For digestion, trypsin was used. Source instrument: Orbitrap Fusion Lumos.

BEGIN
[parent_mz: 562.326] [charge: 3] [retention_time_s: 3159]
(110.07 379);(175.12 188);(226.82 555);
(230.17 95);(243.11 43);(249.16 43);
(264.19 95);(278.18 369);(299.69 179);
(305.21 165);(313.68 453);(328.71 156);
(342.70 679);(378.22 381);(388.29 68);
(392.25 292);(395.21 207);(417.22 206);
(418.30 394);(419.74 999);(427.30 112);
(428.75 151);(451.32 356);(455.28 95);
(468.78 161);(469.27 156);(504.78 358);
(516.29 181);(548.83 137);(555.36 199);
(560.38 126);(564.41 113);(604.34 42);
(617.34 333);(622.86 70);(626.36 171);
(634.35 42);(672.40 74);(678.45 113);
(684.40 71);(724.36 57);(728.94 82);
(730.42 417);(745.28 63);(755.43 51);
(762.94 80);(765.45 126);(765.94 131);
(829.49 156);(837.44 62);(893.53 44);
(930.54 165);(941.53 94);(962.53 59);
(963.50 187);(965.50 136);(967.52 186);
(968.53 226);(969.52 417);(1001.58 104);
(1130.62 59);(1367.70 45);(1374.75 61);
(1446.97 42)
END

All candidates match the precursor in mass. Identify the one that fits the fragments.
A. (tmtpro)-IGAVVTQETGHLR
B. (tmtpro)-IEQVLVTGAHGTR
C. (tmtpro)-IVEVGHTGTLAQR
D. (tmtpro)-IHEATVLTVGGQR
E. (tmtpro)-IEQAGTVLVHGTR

Option D, (tmtpro)-IHEATVLTVGGQR. Per candidate, the matched b and y ions number 3 for A, 3 for B, 3 for C, 17 for D and 3 for E.

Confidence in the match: 0.99
What each peak is:
y1 175.12
y4 417.22
y5 516.29
y6 617.34
y7 730.42
y8 829.49
y9 930.54
y10 1001.58
y11 1130.62
y12 2+ 634.35
b1 418.30
b2 555.36
b2 2+ 278.18
b3 684.40
b3 2+ 342.70
b4 2+ 378.22
b5 2+ 428.75
b5-H2O 2+ 419.74
b6-H2O 2+ 469.27
int. GGQ 243.11
H immonium 110.07
tag ion 305.21